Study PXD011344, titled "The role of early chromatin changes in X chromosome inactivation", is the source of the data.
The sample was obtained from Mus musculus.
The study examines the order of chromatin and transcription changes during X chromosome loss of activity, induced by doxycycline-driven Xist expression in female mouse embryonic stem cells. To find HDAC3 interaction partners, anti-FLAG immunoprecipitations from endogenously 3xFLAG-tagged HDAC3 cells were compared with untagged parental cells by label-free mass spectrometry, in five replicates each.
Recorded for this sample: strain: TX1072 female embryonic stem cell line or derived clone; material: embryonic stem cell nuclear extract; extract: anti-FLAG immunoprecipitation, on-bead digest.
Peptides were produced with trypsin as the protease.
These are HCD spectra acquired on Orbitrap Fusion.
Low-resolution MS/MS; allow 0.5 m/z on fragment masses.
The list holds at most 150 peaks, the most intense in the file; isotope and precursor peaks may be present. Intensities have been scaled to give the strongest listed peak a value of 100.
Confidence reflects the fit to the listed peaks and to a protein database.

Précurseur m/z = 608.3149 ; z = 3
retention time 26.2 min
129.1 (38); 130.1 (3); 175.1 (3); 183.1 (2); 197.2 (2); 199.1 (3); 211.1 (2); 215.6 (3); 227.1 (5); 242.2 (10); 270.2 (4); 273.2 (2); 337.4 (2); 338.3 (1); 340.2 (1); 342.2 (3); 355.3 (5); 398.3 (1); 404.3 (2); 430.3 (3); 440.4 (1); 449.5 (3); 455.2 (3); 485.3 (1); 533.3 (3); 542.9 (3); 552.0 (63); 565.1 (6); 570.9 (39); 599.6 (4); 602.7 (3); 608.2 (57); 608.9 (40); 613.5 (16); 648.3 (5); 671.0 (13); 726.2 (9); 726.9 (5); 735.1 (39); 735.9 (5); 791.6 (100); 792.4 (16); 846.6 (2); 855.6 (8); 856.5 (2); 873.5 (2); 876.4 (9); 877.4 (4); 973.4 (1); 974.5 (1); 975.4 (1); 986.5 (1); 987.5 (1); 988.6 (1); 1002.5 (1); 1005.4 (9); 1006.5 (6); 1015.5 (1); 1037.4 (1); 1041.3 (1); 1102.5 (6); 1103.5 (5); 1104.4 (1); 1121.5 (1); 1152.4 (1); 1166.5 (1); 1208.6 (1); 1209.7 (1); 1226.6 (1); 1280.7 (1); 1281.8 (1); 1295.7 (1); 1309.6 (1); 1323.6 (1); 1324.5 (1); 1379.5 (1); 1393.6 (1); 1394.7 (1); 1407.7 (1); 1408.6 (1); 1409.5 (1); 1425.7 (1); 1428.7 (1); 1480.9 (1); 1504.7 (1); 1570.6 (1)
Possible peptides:
  IKIQDSFTSEEDRVR, probability 99%
Modified residues: none; Mass error: +0.4 ppm; Intensity explained: 42%; Cleavages seen: 8 of 14; From protein: Partitioning defective 3 homolog (Pard3, Q99NH2); Species: Mus musculus; Observed mass: 1821.923 Da
Peak identities: y1 at 175.1, y3++ at 215.6, b2 at 242.2, y4++ at 273.2, b3 at 355.3, y3 at 430.3, y14+++ at 570.9, y10++ at 613.5, y11++ at 671.0, y12-H2O++ or y12-NH3++ at 726.2, y12++ at 735.1, y13++ at 791.6, y14++ at 855.6